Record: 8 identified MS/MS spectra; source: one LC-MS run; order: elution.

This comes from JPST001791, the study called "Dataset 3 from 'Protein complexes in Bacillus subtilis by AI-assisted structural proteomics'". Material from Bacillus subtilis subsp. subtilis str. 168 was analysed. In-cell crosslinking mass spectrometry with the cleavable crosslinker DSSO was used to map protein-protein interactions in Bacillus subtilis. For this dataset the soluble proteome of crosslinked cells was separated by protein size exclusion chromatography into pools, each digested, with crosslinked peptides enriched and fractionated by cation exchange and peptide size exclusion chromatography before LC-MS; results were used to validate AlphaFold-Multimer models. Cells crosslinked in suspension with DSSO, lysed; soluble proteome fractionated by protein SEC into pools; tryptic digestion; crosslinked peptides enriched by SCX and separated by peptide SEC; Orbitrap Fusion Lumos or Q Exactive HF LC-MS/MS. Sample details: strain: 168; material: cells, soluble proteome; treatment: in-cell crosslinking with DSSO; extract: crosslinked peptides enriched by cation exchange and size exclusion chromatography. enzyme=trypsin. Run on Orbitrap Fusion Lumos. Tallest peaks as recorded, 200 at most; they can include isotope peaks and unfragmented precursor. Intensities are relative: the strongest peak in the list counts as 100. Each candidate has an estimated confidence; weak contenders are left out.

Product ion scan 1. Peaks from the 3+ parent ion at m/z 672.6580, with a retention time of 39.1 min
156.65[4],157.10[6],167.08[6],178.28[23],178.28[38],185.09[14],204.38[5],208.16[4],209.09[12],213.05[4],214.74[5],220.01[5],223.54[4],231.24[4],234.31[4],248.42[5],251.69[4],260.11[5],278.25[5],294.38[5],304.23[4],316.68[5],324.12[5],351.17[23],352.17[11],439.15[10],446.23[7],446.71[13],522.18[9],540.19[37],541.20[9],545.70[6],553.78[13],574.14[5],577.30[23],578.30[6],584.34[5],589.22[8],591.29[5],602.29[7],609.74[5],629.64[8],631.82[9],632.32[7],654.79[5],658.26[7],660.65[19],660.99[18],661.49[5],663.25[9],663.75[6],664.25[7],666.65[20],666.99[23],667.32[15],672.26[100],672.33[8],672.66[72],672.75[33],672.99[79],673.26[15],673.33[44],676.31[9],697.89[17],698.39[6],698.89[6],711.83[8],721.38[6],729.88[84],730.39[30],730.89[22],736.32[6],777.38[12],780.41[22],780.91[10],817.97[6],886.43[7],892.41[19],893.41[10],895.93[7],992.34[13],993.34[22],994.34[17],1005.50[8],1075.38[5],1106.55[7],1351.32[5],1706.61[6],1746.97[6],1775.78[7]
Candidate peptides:
1. EPDDTPVRLTDEAPM(ox)VSK	0.90
Modified residues: oxidation on M15
Chemical formula: C84H138N22O33S
Calculated mass: 2014.9517 Da
Intensity explained: 54%
Bond coverage: 8 of 17
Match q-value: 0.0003
Matched peaks: y5 (577.30); y7 (777.38); y8 (892.41); y8++ (446.71); y10 (1106.55); y10++ (553.78); y11++ (631.82); y13++ (729.88); y14++ (780.41); y17+++ (629.64); y6-CH4SO (584.34); y13-CH4SO++ (697.89); y16-H2O++ (886.43); b2-H2O (209.09); b3-H2O (324.12); b4-H2O (439.15); b5-H2O (540.19); b7-H2O (736.32); b9-H2O (1005.50); b13-NH3++ (711.83); precursor-H2O+++ (666.65); precursor+++ (672.66); b5-H2O isotope (541.20); y5 isotope (578.30); y11++ isotope (632.32); precursor-H2O+++ isotope (666.99); precursor-H2O+++ 2nd isotope (667.32); precursor+++ isotope (672.99); precursor+++ 2nd isotope (673.33); y13-CH4SO++ isotope (698.39); y13-CH4SO++ 2nd isotope (698.89); y13++ isotope (730.39); y13++ 2nd isotope (730.89); y14++ isotope (780.91); y8 isotope (893.41)

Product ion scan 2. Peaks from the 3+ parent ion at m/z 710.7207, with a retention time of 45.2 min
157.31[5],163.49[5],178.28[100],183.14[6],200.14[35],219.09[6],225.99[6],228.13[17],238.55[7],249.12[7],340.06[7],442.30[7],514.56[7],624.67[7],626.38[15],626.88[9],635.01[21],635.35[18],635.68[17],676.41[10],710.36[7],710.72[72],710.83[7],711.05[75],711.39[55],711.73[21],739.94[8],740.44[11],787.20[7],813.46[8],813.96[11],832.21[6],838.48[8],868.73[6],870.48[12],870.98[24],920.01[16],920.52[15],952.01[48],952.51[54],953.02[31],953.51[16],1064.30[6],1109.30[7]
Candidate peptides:
1. NIYNM(ox)QVVTIPTNRPVVR	0.90
Modified residues: oxidation on M5
Chemical formula: C93H156N28O27S
Calculated mass: 2129.1415 Da
Intensity explained: 73%
Bond coverage: 5 of 17
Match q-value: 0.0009
Matched peaks: y11++ (626.38); y13++ (739.94); y14++ (813.46); y15++ (870.48); y16++ (952.01); y16+++ (635.01); b2 (228.13); y15-CH4SO++ (838.48); y16-CH4SO++ (920.01); a2 (200.14); precursor+++ (710.72); y11++ isotope (626.88); y16+++ isotope (635.35); y16+++ 2nd isotope (635.68); precursor+++ isotope (711.05); precursor+++ 2nd isotope (711.39); precursor+++ 3rd isotope (711.73); y13++ isotope (740.44); y14++ isotope (813.96); y15++ isotope (870.98); y16-CH4SO++ isotope (920.52); y16++ isotope (952.51); y16++ 2nd isotope (953.02); y16++ 3rd isotope (953.51)

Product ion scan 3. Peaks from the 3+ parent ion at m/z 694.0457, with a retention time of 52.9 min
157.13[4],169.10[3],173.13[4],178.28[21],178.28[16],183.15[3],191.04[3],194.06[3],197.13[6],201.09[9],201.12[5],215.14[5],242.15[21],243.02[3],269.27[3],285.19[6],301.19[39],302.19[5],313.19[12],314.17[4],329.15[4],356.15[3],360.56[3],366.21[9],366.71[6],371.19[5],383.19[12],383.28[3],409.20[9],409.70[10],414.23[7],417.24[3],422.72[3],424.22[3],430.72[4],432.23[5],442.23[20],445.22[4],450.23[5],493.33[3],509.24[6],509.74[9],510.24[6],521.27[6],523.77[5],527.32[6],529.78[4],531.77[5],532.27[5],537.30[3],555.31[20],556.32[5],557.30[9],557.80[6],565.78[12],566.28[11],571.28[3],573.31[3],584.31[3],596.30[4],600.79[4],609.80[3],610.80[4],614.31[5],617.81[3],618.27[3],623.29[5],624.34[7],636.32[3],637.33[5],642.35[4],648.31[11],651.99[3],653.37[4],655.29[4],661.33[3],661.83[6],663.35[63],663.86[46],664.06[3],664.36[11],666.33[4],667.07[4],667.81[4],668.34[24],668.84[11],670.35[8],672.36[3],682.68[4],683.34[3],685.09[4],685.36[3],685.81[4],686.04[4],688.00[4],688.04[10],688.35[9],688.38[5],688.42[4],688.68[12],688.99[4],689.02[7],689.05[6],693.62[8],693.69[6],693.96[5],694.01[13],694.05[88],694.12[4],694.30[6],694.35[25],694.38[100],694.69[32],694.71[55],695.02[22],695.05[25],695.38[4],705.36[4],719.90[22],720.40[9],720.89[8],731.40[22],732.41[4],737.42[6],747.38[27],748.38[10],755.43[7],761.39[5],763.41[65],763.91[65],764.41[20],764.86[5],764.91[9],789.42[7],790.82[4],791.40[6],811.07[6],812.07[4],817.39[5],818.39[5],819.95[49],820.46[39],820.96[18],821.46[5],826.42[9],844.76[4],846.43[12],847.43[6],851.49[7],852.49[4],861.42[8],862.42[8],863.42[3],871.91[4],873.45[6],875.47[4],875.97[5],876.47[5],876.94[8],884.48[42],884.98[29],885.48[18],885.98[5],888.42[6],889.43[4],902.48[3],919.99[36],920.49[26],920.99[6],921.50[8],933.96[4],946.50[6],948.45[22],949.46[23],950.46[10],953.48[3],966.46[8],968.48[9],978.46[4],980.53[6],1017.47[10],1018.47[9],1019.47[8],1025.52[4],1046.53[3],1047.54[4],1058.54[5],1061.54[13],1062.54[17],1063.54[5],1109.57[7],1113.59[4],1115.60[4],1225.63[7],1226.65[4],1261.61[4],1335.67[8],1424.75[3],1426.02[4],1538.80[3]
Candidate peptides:
1. AGLAEISLPARQPGSSIMPGK	0.90
Modified residues: none
Chemical formula: C90H154N26O28S
Calculated mass: 2079.1147 Da
Intensity explained: 44%
Bond coverage: 9 of 20
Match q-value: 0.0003
Matched peaks: y3 (301.19); y4 (432.23); y9 (873.45); y13++ (663.35); y14++ (719.90); y15++ (763.41); y16++ (819.95); y17++ (884.48); y18++ (919.99); b3 (242.15); b4 (313.19); b5 (442.23); b6 (555.31); b7 (642.35); b8 (755.43); y17-H2O++ (875.47); y17-NH3++ (875.97); b5-H2O (424.22); b6-H2O (537.30); b7-H2O (624.34); b8-H2O (737.42); a4 (285.19); a5 (414.23); a6 (527.32); precursor-H2O+++ (688.04); precursor+++ (694.05); int PA (169.10); int IS-CO (173.13); int AE (201.09); int IS (201.12); int LAE (314.17); int PGSS (329.15); int GLAE (371.19); y3 isotope (302.19); b6 isotope (556.32); y13++ isotope (663.86); y13++ 2nd isotope (664.36); precursor-H2O+++ isotope (688.38); y14++ isotope (720.40); y14++ 2nd isotope (720.89); y15++ isotope (763.91); y15++ 2nd isotope (764.41); y15++ 3rd isotope (764.91); y16++ isotope (820.46); y16++ 2nd isotope (820.96); y16++ 3rd isotope (821.46); y17-NH3++ isotope (876.47); y17++ isotope (884.98); y17++ 2nd isotope (885.48); y17++ 3rd isotope (885.98); y18++ isotope (920.49); y18++ 2nd isotope (920.99); y18++ 3rd isotope (921.50)

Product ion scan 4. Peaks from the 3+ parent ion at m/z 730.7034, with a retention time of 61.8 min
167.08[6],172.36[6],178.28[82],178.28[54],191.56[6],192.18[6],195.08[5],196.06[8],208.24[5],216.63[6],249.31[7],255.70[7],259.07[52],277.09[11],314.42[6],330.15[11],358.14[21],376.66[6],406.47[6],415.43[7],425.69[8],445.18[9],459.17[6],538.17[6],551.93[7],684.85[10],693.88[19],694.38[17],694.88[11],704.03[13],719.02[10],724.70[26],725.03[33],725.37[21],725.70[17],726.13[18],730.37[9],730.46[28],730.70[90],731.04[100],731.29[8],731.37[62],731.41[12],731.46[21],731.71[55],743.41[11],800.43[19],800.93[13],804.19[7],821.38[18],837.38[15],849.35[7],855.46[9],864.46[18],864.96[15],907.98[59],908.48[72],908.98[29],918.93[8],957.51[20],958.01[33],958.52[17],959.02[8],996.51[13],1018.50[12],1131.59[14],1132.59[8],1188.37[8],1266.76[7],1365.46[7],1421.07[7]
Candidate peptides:
1. EM(ox)VSQNVAALIQEEVKEEK	0.90
Modified residues: oxidation on M2
Chemical formula: C92H156N24O35S
Calculated mass: 2189.0886 Da
Intensity explained: 65%
Bond coverage: 8 of 18
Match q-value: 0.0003
Matched peaks: y8 (1018.50); y9 (1131.59); y12++ (693.88); y13++ (743.41); y14++ (800.43); y15++ (864.46); y16++ (907.98); y17++ (957.51); b2 (277.09); y15-H2O++ (855.46); b2-H2O (259.07); b3-H2O (358.14); b4-H2O (445.18); precursor-H2O+++ (724.70); precursor+++ (730.70); y12++ isotope (694.38); y12++ 2nd isotope (694.88); precursor-H2O+++ isotope (725.03); precursor-H2O+++ 2nd isotope (725.37); precursor-H2O+++ 3rd isotope (725.70); precursor+++ isotope (731.04); precursor+++ 2nd isotope (731.37); precursor+++ 3rd isotope (731.71); y14++ isotope (800.93); y15++ isotope (864.96); y16++ isotope (908.48); y16++ 2nd isotope (908.98); y17++ isotope (958.01); y17++ 2nd isotope (958.52); y17++ 3rd isotope (959.02); y9 isotope (1132.59)

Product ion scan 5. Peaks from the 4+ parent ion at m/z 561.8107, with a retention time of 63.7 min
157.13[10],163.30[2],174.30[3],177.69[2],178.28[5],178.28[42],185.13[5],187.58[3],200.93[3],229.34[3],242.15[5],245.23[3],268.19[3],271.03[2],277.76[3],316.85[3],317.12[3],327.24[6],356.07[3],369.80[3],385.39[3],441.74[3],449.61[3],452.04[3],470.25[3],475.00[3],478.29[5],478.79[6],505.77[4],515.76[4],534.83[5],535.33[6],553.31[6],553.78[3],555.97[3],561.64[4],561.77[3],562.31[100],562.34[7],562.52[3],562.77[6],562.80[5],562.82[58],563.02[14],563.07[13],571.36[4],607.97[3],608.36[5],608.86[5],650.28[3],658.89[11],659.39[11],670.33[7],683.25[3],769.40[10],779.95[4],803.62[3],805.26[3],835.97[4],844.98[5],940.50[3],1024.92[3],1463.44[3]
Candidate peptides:
1. AIDSAVEELTFIAGQKPVVTR	0.90
Modified residues: none
Chemical formula: C100H166N26O32
Calculated mass: 2243.2161 Da
Intensity explained: 16%
Bond coverage: 7 of 20
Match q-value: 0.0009
Matched peaks: y5 (571.36); y9++ (478.29); y10++ (534.83); y11++ (608.36); y12++ (658.89); y14++ (779.95); b2 (185.13); a2 (157.13); y9++ isotope (478.79); y10++ isotope (535.33); y11++ isotope (608.86); y12++ isotope (659.39)

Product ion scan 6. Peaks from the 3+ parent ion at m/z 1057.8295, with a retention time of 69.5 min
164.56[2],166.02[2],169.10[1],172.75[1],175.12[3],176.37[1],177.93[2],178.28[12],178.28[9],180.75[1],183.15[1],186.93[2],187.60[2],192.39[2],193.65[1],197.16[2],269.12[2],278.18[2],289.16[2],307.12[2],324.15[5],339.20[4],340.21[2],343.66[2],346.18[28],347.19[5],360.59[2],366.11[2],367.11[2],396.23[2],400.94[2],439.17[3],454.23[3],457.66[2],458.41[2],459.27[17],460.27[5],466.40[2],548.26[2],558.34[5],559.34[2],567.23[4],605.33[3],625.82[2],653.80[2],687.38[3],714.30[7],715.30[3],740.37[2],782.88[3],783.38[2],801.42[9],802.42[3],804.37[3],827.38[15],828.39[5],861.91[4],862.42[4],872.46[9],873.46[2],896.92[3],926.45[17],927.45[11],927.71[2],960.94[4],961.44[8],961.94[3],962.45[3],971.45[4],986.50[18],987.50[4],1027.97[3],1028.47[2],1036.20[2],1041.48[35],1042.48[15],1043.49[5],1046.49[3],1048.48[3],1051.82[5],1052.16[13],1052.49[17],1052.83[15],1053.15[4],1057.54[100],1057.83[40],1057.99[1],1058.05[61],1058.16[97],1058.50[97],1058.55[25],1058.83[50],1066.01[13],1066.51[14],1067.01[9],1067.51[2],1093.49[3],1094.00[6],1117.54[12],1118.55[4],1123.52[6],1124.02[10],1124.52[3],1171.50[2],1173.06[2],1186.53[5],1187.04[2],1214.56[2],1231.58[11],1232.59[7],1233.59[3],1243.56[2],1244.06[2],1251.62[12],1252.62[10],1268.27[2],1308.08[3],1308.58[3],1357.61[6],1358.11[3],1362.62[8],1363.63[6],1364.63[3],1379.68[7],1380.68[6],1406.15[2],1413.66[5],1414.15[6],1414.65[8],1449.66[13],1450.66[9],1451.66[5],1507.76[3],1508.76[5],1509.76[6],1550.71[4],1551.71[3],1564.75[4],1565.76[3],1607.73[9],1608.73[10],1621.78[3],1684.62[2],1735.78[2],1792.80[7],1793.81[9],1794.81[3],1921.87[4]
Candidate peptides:
1. WHDQFIVDPIQGGAGTSMNMNANEVIGNR	0.99
Modified residues: none
Chemical formula: C135H207N41O44S2
Calculated mass: 3170.4662 Da
Intensity explained: 73%
Bond coverage: 25 of 28
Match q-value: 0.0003
Matched peaks: y1 (175.12); y2 (289.16); y3 (346.18); y4 (459.27); y5 (558.34); y6 (687.38); y7 (801.42); y8 (872.46); y9 (986.50); y10 (1117.54); y11 (1231.58); y12 (1362.62); y13 (1449.66); y14 (1550.71); y15 (1607.73); y15++ (804.37); y17 (1735.78); y18 (1792.80); y19++ (960.94); y21++ (1066.01); y22++ (1123.52); y23++ (1173.06); b2 (324.15); b3 (439.17); b4 (567.23); b5 (714.30); b6 (827.38); b7 (926.45); b8 (1041.48); b10 (1251.62); b11 (1379.68); b14 (1564.75); b14++ (782.88); b15 (1621.78); b16++ (861.91); b19++ (1027.97); b20++ (1093.49); b26++ (1413.66); y11-NH3 (1214.56); precursor-H2O+++ (1051.82); precursor-NH3+++ (1052.16); precursor+++ (1057.83); int PIQ (339.20); int PIQG (396.23); int DPIQ (454.23); y3 isotope (347.19); y4 isotope (460.27); y5 isotope (559.34); b5 isotope (715.30); b14++ isotope (783.38); y7 isotope (802.42); b6 isotope (828.39); b16++ isotope (862.42); y8 isotope (873.46); b7 isotope (927.45); y19++ isotope (961.44); y19++ 2nd isotope (961.94); y9 isotope (987.50); b19++ isotope (1028.47); b8 isotope (1042.48); b8 2nd isotope (1043.49); precursor-NH3+++ isotope (1052.49); precursor-NH3+++ 2nd isotope (1052.83); precursor-NH3+++ 3rd isotope (1053.15); precursor+++ isotope (1058.16); precursor+++ 2nd isotope (1058.50); precursor+++ 3rd isotope (1058.83); y21++ isotope (1066.51); y21++ 2nd isotope (1067.01); y21++ 3rd isotope (1067.51); b20++ isotope (1094.00); y10 isotope (1118.55); y22++ isotope (1124.02); y22++ 2nd isotope (1124.52); y11 isotope (1232.59); y11 2nd isotope (1233.59); b10 isotope (1252.62); y12 isotope (1363.63); y12 2nd isotope (1364.63); b11 isotope (1380.68); b26++ isotope (1414.15); b26++ 2nd isotope (1414.65); y13 isotope (1450.66); y13 2nd isotope (1451.66); y14 isotope (1551.71); b14 isotope (1565.76); y15 isotope (1608.73); y18 isotope (1793.81); y18 2nd isotope (1794.81)

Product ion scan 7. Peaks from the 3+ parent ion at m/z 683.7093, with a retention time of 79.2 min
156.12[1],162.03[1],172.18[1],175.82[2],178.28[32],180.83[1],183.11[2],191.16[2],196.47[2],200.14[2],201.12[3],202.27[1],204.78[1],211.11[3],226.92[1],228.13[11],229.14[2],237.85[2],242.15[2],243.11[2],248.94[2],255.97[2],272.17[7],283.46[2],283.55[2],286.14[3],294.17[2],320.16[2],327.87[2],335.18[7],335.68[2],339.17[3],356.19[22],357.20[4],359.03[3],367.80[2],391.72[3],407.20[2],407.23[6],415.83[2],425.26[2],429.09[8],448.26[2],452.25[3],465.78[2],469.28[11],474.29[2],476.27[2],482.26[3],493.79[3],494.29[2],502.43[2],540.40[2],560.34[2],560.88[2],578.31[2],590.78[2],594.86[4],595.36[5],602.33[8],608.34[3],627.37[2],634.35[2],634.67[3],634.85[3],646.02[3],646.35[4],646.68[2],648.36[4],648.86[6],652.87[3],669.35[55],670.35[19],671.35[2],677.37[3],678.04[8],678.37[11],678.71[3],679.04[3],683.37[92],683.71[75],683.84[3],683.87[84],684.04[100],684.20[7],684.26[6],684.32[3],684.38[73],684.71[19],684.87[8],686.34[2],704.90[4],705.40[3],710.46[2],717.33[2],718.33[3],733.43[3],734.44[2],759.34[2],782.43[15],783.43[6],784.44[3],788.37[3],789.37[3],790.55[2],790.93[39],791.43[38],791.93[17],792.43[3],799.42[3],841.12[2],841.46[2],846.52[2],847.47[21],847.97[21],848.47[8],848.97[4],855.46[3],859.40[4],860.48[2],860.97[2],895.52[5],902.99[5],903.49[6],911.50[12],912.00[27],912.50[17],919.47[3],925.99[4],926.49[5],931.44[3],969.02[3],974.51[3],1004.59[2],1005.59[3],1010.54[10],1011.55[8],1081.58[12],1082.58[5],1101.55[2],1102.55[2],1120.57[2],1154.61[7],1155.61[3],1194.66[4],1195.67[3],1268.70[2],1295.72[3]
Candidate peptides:
1. LNQIGDLTLADILPYHPR	0.99
Modified residues: none
Chemical formula: C93H149N25O27
Calculated mass: 2048.1055 Da
Intensity explained: 53%
Bond coverage: 13 of 17
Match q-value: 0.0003
Matched peaks: y2 (272.17); y5 (669.35); y5++ (335.18); y6 (782.43); y6++ (391.72); y7 (895.52); y7++ (448.26); y8 (1010.54); y9 (1081.58); y10 (1194.66); y11 (1295.72); y11++ (648.36); y12++ (704.90); y14++ (790.93); y15++ (847.47); y16++ (911.50); y17+++ (646.02); b2 (228.13); b3 (356.19); b4 (469.28); b8 (855.46); b11 (1154.61); y16-NH3++ (902.99); b2-NH3 (211.11); b3-NH3 (339.17); b4-NH3 (452.25); a2 (200.14); precursor-NH3+++ (678.04); precursor+++ (683.71); int QI (242.15); int NQ (243.11); int IGD (286.14); b2 isotope (229.14); y5++ isotope (335.68); b3 isotope (357.20); y17+++ isotope (646.35); y17+++ 2nd isotope (646.68); y11++ isotope (648.86); y5 isotope (670.35); y5 2nd isotope (671.35); precursor-NH3+++ isotope (678.37); precursor+++ isotope (684.04); y12++ isotope (705.40); y6 isotope (783.43); y6 2nd isotope (784.44); y14++ isotope (791.43); y14++ 2nd isotope (791.93); y14++ 3rd isotope (792.43); y15++ isotope (847.97); y15++ 2nd isotope (848.47); y15++ 3rd isotope (848.97); y16-NH3++ isotope (903.49); y8 isotope (1011.55); y9 isotope (1082.58); b11 isotope (1155.61); y10 isotope (1195.67)

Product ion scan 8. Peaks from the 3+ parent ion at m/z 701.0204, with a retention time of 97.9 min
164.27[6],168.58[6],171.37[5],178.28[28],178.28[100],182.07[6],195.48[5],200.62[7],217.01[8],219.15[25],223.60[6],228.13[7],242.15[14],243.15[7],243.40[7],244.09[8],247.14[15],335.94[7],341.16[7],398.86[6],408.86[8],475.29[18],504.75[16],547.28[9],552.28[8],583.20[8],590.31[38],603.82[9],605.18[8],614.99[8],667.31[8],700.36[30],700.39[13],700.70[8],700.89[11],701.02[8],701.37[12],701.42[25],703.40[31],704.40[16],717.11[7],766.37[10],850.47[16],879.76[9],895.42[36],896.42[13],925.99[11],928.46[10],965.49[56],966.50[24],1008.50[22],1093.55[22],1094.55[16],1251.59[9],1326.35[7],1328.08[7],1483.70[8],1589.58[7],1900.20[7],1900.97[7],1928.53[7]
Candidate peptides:
1. FVAAYDVEIQDFIDSIQK	0.99
Modified residues: none
Chemical formula: C97H145N21O31
Calculated mass: 2100.0415 Da
Intensity explained: 49%
Bond coverage: 11 of 17
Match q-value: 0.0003
Matched peaks: y4 (475.29); y5 (590.31); y6 (703.40); y7 (850.47); y8 (965.49); y9 (1093.55); y9++ (547.28); y10++ (603.82); b2 (247.14); b5 (552.28); b6 (667.31); b7 (766.37); b8 (895.42); b9 (1008.50); b11 (1251.59); a2 (219.15); precursor+++ (701.02); int IQ (242.15); int QD (244.09); y6 isotope (704.40); b8 isotope (896.42); y8 isotope (966.50); y9 isotope (1094.55)